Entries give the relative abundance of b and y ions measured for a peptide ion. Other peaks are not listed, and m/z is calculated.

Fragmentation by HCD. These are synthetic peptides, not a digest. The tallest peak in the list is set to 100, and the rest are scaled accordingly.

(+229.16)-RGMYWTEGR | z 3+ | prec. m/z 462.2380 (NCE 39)
175.119   18 (y1)
193.639   3 (b1 2+)
222.150   4 (b2 2+)
231.619   1 (y4 2+)
232.140   30 (y2)
287.670   3 (b3 2+)
361.183   10 (y3)
369.202   6 (b4 2+)
386.271   1 (b1)
462.231   100 (y4)
512.765   5 (b6 2+)
574.333   2 (b3)
577.287   7 (b7 2+)
605.797   3 (b8 2+)
648.310   12 (y5)
737.397   4 (b4)
811.373   3 (y6)
923.476   1 (b5)
942.414   1 (y7)
999.435   2 (y8)

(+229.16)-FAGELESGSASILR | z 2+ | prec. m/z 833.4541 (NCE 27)
175.119   81 (y1)
288.203   9 (y2)
377.239   100 (b1)
401.287   5 (y3)
448.276   67 (b2)
488.319   8 (y4)
505.297   19 (b3)
559.356   6 (y5)
634.340   65 (b4)
646.388   4 (y6)
703.410   15 (y7)
747.424   29 (b5)
790.442   63 (y8)
876.466   54 (b6)
919.484   24 (y9)
1020.520   6 (b8)
1032.568   27 (y10)
1107.552   6 (b9)
1161.611   7 (y11)
1178.589   5 (b10)
1218.632   28 (y12)
1265.621   9 (b11)
1289.670   31 (y13)
1378.705   6 (b12)

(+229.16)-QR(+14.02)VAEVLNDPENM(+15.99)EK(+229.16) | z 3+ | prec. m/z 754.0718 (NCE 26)
376.276   5 (y1)
383.702   3 (y4 2+)
414.250   2 (b5 2+)
463.785   3 (b6 2+)
496.750   26 (y6 2+)
505.318   5 (y2)
520.327   6 (b7 2+)
554.263   6 (y7 2+)
577.348   7 (b8 2+)
611.285   2 (y8 2+)
634.862   100 (b9 2+)
652.354   3 (y3)
667.827   1 (y9 2+)
683.388   2 (b10 2+)
747.909   11 (b11 2+)
766.397   7 (y4)
804.931   4 (b12 2+)
878.448   3 (b13 2+)
895.439   2 (y5)
926.562   2 (b6)
942.970   1 (b14 2+)
992.492   23 (y6)
1039.646   2 (b7)
1107.519   1 (y7)
1153.689   3 (b8)
1221.562   1 (y8)
1268.716   9 (b9)

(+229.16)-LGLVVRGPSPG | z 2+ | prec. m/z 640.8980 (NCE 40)
173.092   100 (y2)
260.124   8 (y3)
343.254   38 (b1)
357.177   4 (y4)
400.276   29 (b2)
414.198   10 (y5)
434.303   17 (b6 2+)
462.813   7 (b7 2+)
511.340   2 (b8 2+)
513.360   54 (b3)
554.856   7 (b9 2+)
570.299   10 (y6)
603.382   2 (b10 2+)
612.428   70 (b4)
669.368   8 (y7)
711.497   33 (b5)
768.436   13 (y8)
881.520   8 (y9)
938.542   54 (y10)

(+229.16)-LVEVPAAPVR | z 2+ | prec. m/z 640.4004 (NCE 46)
175.119   58 (y1)
257.161   15 (y5 2+)
274.187   2 (y2)
343.254   60 (b1)
355.221   8 (y7 2+)
371.240   20 (y3)
442.323   34 (b2)
513.314   4 (y5)
571.365   100 (b3)
610.367   30 (y6)
670.434   53 (b4)
709.436   27 (y7)
767.486   7 (b5)
838.524   17 (b6)
909.561   4 (b7)
937.547   11 (y9)

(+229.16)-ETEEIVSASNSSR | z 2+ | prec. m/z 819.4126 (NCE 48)
175.119   41 (y1)
262.151   11 (y2)
349.183   8 (y3)
359.213   41 (b1)
460.260   17 (b2)
463.226   4 (y4)
550.258   7 (y5)
589.303   39 (b3)
621.295   4 (y6)
708.327   8 (y7)
718.346   100 (b4)
807.396   7 (y8)
831.430   31 (b5)
920.480   5 (y9)
930.498   8 (b6)
1049.522   2 (y10)
1279.612   3 (y12)

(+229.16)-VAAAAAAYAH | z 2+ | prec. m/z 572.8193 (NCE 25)
156.077   100 (y1)
227.114   37 (y2)
329.239   6 (b1)
390.177   9 (y3)
400.276   3 (b2)
461.214   4 (y4)
471.313   3 (b3)
532.251   2 (y5)
542.350   5 (b4)
613.387   9 (b5)
684.424   11 (b6)
755.461   27 (b7)
816.400   2 (y9)
918.525   15 (b8)
989.562   27 (b9)

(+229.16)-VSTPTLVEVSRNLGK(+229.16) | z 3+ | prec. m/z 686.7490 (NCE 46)
329.239   100 (b1)
376.276   70 (y1)
416.271   90 (b2)
433.297   96 (y2)
501.816   26 (y7 2+)
517.318   88 (b3)
546.381   37 (y3)
660.424   40 (y4)
672.414   12 (y10 2+)
715.419   68 (b5)
756.933   3 (b12 2+)
771.464   30 (y12 2+)
828.503   48 (b6)
865.504   11 (y14 2+)
903.557   6 (y6)
927.571   14 (b7)
1002.626   6 (y7)
1056.614   12 (b8)
1131.668   12 (y8)
1230.737   8 (y9)
1343.821   4 (y10)
1541.921   8 (y12)

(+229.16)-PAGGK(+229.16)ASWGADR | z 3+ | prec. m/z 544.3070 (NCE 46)
175.119   100 (y1)
290.146   3 (y2)
361.183   2 (y3)
398.260   7 (b2)
418.204   8 (y4)
435.284   8 (b5 2+)
455.282   4 (b3)
470.803   9 (b6 2+)
512.303   6 (b4)
514.319   14 (b7 2+)
588.820   2 (y9 2+)
604.284   7 (y5)
607.358   2 (b8 2+)
617.331   8 (y10 2+)
635.869   6 (b9 2+)
652.849   5 (y11 2+)
671.388   2 (b10 2+)
691.316   7 (y6)
728.901   7 (b11 2+)
762.353   7 (y7)
1304.691   3 (y11)

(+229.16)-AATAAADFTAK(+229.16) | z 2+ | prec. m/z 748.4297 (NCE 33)
301.207   63 (b1)
372.244   56 (b2)
376.276   57 (y1)
447.313   41 (y2)
473.292   50 (b3)
544.329   60 (b4)
548.361   31 (y3)
615.366   57 (b5)
686.403   32 (b6)
695.429   98 (y4)
801.430   100 (b7)
810.456   36 (y5)
881.493   47 (y6)
948.499   25 (b8)
952.530   43 (y7)
1023.567   32 (y8)
1049.547   24 (b9)
1120.584   14 (b10)
1124.615   38 (y9)
1195.652   42 (y10)

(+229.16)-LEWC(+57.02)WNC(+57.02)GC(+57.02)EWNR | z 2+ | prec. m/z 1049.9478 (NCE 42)
175.119   43 (y1)
289.162   8 (y2)
343.254   64 (b1)
472.297   100 (b2)
475.241   27 (y3)
604.284   7 (y4)
658.376   25 (b3)
818.407   30 (b4)
821.336   9 (y6)
981.367   6 (y7)
1004.486   7 (b5)
1095.409   10 (y8)
1118.529   11 (b6)
1281.489   4 (y9)
1441.519   4 (y10)

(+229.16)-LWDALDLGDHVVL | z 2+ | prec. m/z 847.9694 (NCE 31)
343.254   6 (b1)
467.298   2 (y4)
644.361   10 (b3)
683.354   100 (b10 2+)
715.398   5 (b4)
732.888   49 (b11 2+)
752.430   3 (y7)
782.422   27 (b12 2+)
828.482   5 (b5)
943.509   24 (b6)
1051.578   1 (y10)
1056.593   5 (b7)
1113.614   3 (b8)
1228.641   39 (b9)

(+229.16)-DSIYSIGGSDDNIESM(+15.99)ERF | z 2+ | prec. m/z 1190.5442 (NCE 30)
322.187   39 (y2)
345.197   100 (b1)
432.229   60 (b2)
545.313   97 (b3)
685.297   34 (y5)
708.377   93 (b4)
795.409   93 (b5)
814.340   7 (y6)
908.493   70 (b6)
965.514   37 (b7)
1022.536   14 (b8)
1041.467   68 (y8)
1108.005   24 (b18 2+)
1109.568   8 (b9)
1156.494   37 (y9)
1224.595   48 (b10)
1339.621   82 (b11)
1415.574   15 (y12)
1453.664   14 (b12)
1472.596   37 (y13)
1566.749   10 (b13)
1585.680   18 (y14)
1672.712   13 (y15)
1695.791   19 (b14)
1835.775   15 (y16)

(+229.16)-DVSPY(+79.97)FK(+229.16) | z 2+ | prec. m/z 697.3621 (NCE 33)
345.197   66 (b1)
376.276   26 (y1)
432.217   10 (y4 2+)
444.266   67 (b2)
475.733   3 (y5 2+)
523.344   10 (y2)
531.298   100 (b3)
628.350   1 (b4)
766.374   3 (y3)
863.427   65 (y4)
950.459   35 (y5)
1018.448   4 (b6)
1049.527   11 (y6)